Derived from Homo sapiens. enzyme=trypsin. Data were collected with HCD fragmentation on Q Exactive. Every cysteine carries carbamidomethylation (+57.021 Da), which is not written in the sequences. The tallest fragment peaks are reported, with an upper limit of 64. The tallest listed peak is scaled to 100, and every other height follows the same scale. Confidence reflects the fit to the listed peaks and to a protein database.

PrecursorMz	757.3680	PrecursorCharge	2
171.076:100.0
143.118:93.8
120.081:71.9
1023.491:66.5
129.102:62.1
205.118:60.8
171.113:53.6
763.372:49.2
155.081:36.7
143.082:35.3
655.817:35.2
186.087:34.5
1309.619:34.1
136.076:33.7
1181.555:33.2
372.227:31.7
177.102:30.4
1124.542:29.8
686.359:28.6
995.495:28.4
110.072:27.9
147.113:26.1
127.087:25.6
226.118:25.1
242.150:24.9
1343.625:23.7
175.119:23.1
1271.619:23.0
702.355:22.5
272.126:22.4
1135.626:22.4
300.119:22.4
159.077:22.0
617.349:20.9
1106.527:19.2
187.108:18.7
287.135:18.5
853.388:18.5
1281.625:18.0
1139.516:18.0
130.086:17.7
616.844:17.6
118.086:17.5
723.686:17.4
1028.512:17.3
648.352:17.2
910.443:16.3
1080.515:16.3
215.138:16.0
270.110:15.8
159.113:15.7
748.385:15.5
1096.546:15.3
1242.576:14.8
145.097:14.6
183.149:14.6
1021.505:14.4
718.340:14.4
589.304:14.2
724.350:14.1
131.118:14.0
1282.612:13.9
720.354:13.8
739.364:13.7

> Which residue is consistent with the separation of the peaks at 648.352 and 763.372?
The residue matching the gap of 115.020 is aspartate (D), residue mass 115.027.

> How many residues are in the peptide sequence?
It contains 14 residues.

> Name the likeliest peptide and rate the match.
AVTGYRDPYTGQSV, 0.99

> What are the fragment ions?
mz,ion
118.086,y1
136.076,imm(Y)
143.118,a2
171.113,b2
187.108,y2-H2O
205.118,y2
287.135,int. TGQ
648.352,b6
763.372,b7
995.495,a9
1023.491,b9
1096.546,a10
1106.527,b10-H2O
1124.542,b10
1181.555,b11
1242.576,y11
1281.625,a12
1309.619,b12
1343.625,y12

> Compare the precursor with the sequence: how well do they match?
With a calculated m/z of 757.3677, the error comes to +0.4 ppm.

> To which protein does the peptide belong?
Plectin (PLEC, Q15149), residues 3238 to 3251.